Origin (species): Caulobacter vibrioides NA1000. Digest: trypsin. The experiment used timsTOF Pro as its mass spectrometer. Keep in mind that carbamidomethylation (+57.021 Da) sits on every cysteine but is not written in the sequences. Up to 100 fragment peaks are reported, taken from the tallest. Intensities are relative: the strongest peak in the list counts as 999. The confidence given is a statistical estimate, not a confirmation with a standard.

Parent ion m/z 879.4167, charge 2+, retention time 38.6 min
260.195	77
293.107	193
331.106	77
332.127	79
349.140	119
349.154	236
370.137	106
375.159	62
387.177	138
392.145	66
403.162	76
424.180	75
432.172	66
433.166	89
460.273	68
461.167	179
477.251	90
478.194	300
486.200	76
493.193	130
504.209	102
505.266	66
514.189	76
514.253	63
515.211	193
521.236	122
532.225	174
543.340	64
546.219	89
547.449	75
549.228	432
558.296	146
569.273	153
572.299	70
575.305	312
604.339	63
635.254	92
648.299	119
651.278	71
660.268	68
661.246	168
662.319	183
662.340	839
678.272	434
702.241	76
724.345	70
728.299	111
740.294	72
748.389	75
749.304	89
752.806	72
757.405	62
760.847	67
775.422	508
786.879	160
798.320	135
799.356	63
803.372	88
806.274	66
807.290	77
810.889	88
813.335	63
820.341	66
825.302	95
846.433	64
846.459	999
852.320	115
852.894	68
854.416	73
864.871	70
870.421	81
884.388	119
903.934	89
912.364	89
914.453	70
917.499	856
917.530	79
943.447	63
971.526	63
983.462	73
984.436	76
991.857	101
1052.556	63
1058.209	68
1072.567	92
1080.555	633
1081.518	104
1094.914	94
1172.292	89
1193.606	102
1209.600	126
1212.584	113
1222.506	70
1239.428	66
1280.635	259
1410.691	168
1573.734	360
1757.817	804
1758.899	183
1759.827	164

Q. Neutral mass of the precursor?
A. 1756.819 Da, the result of (m/z minus 1.00728) times 2.

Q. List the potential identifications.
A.
#1 NAYEAEYAALSDEALK, 0.99

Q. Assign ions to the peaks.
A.
m/z 260.195: y2 +LK
m/z 460.273: y4 +EA
m/z 575.305: y5 +D
m/z 662.340: y6 +S
m/z 775.422: y7 +L
m/z 846.459: y8 +A
m/z 917.499: y9 +A
m/z 1080.555: y10 +Y
m/z 1209.600: y11 +E
m/z 1280.635: y12 +A
m/z 786.879: y14++ +YE
m/z 349.154: b3 +NAY
m/z 478.194: b4 +E
m/z 549.228: b5 +A
m/z 678.272: b6 +E
m/z 912.364: b8 +YA
m/z 757.405: y7-H2O
m/z 332.127: b3-NH3
m/z 461.167: b4-NH3
m/z 660.268: b6-H2O
m/z 661.246: b6-NH3
m/z 521.236: a5
m/z 870.421: prec-H2O++
m/z 1757.817: prec
m/z 493.193: internal-YEAE

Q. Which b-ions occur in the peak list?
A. b3, b4, b5, b6 and b8.

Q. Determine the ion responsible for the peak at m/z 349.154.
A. At m/z 349.154: b3, corresponding to the first 3 residues (NAY), charge 1+.

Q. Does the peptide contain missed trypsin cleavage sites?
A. No.